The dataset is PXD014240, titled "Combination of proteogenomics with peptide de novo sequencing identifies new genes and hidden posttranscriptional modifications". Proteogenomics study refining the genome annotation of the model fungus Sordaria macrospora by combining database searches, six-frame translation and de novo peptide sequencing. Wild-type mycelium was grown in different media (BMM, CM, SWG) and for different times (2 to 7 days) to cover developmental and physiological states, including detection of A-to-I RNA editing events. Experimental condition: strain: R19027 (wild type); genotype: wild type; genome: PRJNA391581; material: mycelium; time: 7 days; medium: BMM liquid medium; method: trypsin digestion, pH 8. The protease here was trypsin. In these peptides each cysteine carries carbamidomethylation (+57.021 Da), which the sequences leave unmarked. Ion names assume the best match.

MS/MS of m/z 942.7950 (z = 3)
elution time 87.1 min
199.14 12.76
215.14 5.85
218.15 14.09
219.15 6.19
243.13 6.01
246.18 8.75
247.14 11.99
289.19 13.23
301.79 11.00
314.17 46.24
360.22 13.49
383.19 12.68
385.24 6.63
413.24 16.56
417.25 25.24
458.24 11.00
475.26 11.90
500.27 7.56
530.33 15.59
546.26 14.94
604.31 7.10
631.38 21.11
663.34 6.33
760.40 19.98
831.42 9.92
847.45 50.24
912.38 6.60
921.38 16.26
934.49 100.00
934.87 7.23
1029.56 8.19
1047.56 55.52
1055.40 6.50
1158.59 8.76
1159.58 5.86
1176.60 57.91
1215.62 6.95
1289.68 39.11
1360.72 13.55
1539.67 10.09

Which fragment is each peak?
[(246.18, "y(2) +VK"), (360.22, "y(3) +N"), (417.25, "y(4) +G"), (530.33, "y(5) +L"), (631.38, "y(6) +T"), (847.45, "y(8) +SE"), (934.49, "y(9) +S"), (1047.56, "y(10) +L"), (1176.60, "y(11) +E"), (1289.68, "y(12) +I"), (1360.72, "y(13) +A"), (199.14, "b(2) +VV"), (314.17, "b(3) +D"), (413.24, "b(4) +V"), (500.27, "b(5) +S"), (663.34, "b(6) +Y"), (1029.56, "y(10)-H2O"), (1158.59, "y(11)-H2O"), (1159.58, "y(11)-NH3"), (385.24, "a(4)"), (215.14, "int TL"), (243.13, "int IE")]

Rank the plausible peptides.
VVDVSYGGENGFNQAIELSSETLGNVK
Match probability: 0.99
Other possibilities: none in contention